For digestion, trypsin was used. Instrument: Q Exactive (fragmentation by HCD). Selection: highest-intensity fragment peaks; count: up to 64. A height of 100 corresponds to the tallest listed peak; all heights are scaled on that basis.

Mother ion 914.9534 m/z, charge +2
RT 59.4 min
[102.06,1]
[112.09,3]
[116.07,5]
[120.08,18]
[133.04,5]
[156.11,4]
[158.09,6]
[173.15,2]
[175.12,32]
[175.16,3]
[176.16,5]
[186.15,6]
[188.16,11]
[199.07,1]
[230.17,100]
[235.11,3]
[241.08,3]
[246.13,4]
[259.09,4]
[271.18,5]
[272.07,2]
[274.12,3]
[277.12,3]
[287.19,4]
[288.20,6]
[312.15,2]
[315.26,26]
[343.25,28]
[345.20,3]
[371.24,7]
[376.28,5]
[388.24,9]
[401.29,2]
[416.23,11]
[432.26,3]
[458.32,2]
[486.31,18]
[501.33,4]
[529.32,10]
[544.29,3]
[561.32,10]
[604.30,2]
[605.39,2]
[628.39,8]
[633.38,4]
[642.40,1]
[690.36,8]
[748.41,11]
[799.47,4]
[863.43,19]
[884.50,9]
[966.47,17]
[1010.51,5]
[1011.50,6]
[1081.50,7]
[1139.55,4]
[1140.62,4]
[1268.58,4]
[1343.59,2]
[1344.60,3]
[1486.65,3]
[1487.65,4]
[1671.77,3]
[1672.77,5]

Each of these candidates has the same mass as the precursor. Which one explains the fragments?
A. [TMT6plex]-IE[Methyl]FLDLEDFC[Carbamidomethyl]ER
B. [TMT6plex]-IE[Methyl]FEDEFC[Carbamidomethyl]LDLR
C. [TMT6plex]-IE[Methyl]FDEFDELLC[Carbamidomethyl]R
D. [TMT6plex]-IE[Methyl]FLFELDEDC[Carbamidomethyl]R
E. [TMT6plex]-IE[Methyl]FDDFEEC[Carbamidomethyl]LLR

E fits best.

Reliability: 90%
Annotation:
y1: 175.12
y2: 288.20
y3: 401.29
y4: 561.32
y5: 690.36
y7: 966.47
y8: 1081.50
y10: 1343.59
y11: 1486.65
b1: 343.25
b2: 486.31
b3: 633.38
b4: 748.41
b5: 863.43
b6: 1010.51
b7: 1139.55
b8: 1268.58
y1-NH3: 158.09
y2-NH3: 271.18
y4-NH3: 544.29
a1: 315.26
a2: 458.32
a3: 605.39
int(EE-H2O): 241.08
int(C[Carbamidomethyl]L-CO): 246.13
int(EE): 259.09
int(C[Carbamidomethyl]L): 274.12
int(FE): 277.12
imm(E): 102.06
imm(R-NH3): 112.09
imm(F): 120.08
imm(C(cam)): 133.04
intact tag: 230.17
b6+i: 1011.50
y10+i: 1344.60
y11+i: 1487.65